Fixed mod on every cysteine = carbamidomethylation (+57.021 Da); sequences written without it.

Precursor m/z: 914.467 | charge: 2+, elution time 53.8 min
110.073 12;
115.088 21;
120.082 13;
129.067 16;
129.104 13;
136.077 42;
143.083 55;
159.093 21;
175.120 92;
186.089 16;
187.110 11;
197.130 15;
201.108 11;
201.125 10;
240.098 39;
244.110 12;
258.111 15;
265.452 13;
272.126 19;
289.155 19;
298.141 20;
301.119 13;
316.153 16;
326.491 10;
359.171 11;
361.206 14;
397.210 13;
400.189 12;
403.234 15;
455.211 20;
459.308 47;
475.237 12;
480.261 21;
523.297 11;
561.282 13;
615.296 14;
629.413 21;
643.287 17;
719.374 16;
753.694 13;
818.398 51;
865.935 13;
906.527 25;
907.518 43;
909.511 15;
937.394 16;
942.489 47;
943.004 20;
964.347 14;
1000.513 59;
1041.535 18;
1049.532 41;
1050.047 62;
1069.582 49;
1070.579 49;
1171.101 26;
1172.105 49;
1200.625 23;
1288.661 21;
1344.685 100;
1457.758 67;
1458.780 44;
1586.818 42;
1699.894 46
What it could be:
1. QLQ(deam)LGSMYYNGIGVKR | 50%
2. QLQLGSMYYNGIGVKR picked at isotope +1 | 35%
Fragment matches (top candidate): {"136.077": "imm(Y)", "175.120": "y(1)+", "459.308": "y(4)+", "523.297": "b(5)-H2O+", "629.413": "y(6)+", "906.527": "y(8)+", "1069.582": "y(9)+", "1070.579": "y(9)+ iso1", "1200.625": "y(10)+", "1344.685": "y(12)+", "1457.758": "y(13)+", "1586.818": "y(14)+", "1699.894": "y(15)+"}

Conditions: Taxon: Homo sapiens. MS2 fragmentation method: HCD.